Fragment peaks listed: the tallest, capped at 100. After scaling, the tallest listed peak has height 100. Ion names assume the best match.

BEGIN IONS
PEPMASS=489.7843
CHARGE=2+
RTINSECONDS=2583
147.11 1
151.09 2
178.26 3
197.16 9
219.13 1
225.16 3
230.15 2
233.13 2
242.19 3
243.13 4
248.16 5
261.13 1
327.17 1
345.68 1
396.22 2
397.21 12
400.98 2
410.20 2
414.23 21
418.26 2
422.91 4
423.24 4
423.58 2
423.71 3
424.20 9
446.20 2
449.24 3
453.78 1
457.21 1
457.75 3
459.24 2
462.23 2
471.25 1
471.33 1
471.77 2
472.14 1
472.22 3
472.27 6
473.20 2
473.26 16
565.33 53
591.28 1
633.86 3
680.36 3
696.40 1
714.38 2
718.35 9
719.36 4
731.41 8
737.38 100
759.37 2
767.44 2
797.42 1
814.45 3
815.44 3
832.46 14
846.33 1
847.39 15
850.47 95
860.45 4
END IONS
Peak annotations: 147.11 -> y1; 248.16 -> y2; 418.26 -> y4; 565.33 -> y5; 680.36 -> y6; 737.38 -> y7; 850.47 -> y8; 242.19 -> b2; 414.23 -> b4; 731.41 -> b7; 832.46 -> b8; 230.15 -> y2-H2O; 225.16 -> b2-NH3; 396.22 -> b4-H2O; 397.21 -> b4-NH3; 714.38 -> b7-NH3; 814.45 -> b8-H2O
Top hit: KIGDFGLTK
Chance of being right: 99%
Next best: none found
Monoisotopic mass: 977.5546 Da
Precursor mass error: -0.5 ppm
Intensity explained: 70%
Bonds covered: 7 of 8
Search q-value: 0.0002
Precursor neutral mass: 977.554 Da

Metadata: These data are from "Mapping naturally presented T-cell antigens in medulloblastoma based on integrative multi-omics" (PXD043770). Biological source: Homo sapiens. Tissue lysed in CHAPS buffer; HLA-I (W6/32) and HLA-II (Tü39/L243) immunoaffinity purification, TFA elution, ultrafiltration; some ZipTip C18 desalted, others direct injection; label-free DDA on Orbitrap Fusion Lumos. Sample conditions: material: brain tumor tissue; clinical group: medulloblastoma; extract: HLA class I immunoprecipitation (W6/32). Was there a digestion step? No, the peptides were measured without protease treatment. Peptides were fragmented with CID and the spectra were recorded on Orbitrap Fusion Lumos.